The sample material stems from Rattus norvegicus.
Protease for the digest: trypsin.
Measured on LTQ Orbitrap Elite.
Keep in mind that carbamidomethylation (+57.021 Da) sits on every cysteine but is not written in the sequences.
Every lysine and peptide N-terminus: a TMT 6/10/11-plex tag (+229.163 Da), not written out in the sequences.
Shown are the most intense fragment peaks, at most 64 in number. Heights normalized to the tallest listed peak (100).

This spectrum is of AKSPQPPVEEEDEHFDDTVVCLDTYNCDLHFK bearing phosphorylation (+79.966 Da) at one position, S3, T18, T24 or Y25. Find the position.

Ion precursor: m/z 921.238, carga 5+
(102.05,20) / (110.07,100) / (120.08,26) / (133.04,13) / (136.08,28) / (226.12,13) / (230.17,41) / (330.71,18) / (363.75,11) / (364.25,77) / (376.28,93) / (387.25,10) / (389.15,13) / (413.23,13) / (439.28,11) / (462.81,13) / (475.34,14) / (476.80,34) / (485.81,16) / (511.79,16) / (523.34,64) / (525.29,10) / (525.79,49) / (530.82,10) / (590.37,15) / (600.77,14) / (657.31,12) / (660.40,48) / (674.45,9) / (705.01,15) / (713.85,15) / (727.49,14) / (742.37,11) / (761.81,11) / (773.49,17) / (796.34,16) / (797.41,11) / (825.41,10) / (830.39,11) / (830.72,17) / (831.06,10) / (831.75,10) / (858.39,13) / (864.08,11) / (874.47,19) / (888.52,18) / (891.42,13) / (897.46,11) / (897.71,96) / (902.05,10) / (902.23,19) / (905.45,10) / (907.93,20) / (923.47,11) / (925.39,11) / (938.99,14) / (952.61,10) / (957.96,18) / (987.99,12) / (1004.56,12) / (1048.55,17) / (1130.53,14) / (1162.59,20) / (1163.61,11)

The observation of b3^2 at 413.23, b5^2 at 525.79 and b13^2 at 987.99 is consistent with S3 and inconsistent with T18. Ion evidence (b5^2 at 525.79, y9^2 at 713.85 and y12^2 at 907.93) fits S3, not T24. ion(s): b5^2 at 525.79, y9^2 at 713.85 and y12^2 at 907.93 | fits: S3 | does not fit: Y25. The site is S3: AKS(+79.97)PQPPVEEEDEHFDDTVVCLDTYNCDLHFK.

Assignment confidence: firm
Ions assigned: y1 = 376.28 | y2 = 523.34 | y3 = 660.40 | y3^2 = 330.71 | y4 = 773.49 | y4^2 = 387.25 | y5 = 888.52 | y6 = 1048.55 | y7 = 1162.59 | y9^2 = 713.85 | y12^2 = 907.93 | y18^3 = 831.06 | b3^2 = 413.23 | b5^2 = 525.79 | b12^2 = 923.47 | b13^2 = 987.99 | b17^3 = 830.39 | b18^3 = 864.08 | b3-98 = 727.49 | b3-98^2 = 364.25 | b5-98 = 952.61 | b5-98^2 = 476.80 | b12-98^2 = 874.47 | b13-98^2 = 938.99 | PQ internal = 226.12 | CLD internal = 389.15 | immonium E = 102.05 | immonium H = 110.07 | immonium F = 120.08 | immonium C(cam) = 133.04 | immonium Y = 136.08 | tag ion = 230.17